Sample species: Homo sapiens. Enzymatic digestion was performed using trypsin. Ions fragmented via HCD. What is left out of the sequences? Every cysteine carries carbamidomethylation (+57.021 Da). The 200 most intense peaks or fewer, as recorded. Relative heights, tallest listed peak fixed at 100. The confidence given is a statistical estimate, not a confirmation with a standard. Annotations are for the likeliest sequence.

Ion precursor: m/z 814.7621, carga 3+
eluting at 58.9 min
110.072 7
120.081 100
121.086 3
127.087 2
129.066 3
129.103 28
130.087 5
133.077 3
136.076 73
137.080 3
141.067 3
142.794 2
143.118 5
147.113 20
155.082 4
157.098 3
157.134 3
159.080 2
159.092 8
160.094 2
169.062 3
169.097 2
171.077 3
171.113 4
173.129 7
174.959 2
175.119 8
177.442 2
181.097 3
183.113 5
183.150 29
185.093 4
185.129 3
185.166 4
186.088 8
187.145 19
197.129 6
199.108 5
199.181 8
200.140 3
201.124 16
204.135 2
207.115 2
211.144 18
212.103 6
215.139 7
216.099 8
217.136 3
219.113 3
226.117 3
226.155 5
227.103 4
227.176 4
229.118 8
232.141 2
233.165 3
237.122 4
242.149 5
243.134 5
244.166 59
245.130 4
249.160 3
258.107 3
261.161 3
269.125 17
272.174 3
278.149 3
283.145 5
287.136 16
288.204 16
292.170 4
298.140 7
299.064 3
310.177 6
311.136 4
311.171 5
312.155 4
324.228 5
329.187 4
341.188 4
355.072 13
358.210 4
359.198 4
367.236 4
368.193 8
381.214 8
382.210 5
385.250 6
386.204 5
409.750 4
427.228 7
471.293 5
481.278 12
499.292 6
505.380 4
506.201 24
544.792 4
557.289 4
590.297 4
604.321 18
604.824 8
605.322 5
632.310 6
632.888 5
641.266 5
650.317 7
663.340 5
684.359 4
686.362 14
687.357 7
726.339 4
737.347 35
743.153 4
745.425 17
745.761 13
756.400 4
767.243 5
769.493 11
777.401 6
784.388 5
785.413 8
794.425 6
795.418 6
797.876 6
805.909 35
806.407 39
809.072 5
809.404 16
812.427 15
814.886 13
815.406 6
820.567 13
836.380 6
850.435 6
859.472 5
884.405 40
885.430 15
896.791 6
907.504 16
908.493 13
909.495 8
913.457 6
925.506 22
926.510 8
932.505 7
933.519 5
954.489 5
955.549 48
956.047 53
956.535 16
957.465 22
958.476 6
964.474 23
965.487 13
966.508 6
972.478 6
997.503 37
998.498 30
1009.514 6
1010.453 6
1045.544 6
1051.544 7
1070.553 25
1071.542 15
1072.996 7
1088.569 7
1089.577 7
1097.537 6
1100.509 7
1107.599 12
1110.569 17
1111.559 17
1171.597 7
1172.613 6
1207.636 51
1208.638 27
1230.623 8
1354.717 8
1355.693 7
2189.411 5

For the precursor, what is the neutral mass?
It is 2441.264 Da, since (m/z − 1.00728) × 3 gives that value.

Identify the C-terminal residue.
It is lysine (K).

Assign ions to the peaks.
147.113 -> y1 +K; 244.166 -> y2 +P; 359.198 -> y3 +D; 650.317 -> y5 +QY; 737.347 -> y6 +S; 884.405 -> y7 +F; 997.503 -> y8 +I; 1207.636 -> y10 +PI; 604.321 -> y10++; 1354.717 -> y11 +F; 186.088 -> b2 +AN; 287.136 -> b3 +T; 386.204 -> b4 +V; 499.292 -> b5 +L; 684.359 -> b7 +GQ; 812.427 -> b8 +Q; 925.506 -> b9 +I; 1088.569 -> b10 +Y; 129.103 -> y1-H2O; 130.087 -> y1-NH3; 226.155 -> y2-H2O; 341.188 -> y3-H2O; 632.310 -> y5-H2O; 169.062 -> b2-NH3; 269.125 -> b3-H2O; 368.193 -> b4-H2O; 481.278 -> b5-H2O; 794.425 -> b8-H2O; 907.504 -> b9-H2O; 908.493 -> b9-NH3; 1070.553 -> b10-H2O; 1071.542 -> b10-NH3; 358.210 -> a4; 471.293 -> a5; 143.118 -> int. LG-CO; 171.113 -> int. LG; 173.129 -> int. TV-CO; 183.113 -> int. TV-H2O; 183.150 -> int. PI-CO; 199.181 -> int. II-CO; 201.124 -> int. TV; 211.144 -> int. PI; 216.099 -> int. NT; 217.136 -> int. FP-CO; 227.176 -> int. II; 233.165 -> int. IF-CO; 242.149 -> int. QI; 245.130 -> int. FP; 261.161 -> int. IF; 324.228 -> int. PII; 427.228 -> int. LGQQ; 120.081 -> immonium F; 136.076 -> immonium Y; 121.086 -> immonium F iso1; 137.080 -> immonium Y iso1; 604.824 -> y10++ iso1; 605.322 -> y10++ iso2; 909.495 -> b9-NH3 iso1; 926.510 -> b9 iso1; 998.498 -> y8 iso1; 1089.577 -> b10 iso1; 1208.638 -> y10 iso1

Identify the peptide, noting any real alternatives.
1. ANTVLGQQIYFPIIFSQYDPK - high, 99%

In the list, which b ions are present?
b2, b3, b4, b5, b7, b8, b9 and b10.

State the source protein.
Chondroitin sulfate synthase 1 (CHSY1, Q86X52), residues 646 to 666.

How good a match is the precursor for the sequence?
m/z (calc) = 814.7616; error = +0.6 ppm.

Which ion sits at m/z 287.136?
Assignment for m/z 287.136: b3, i.e. the first 3 residues (ANT), charge 1+.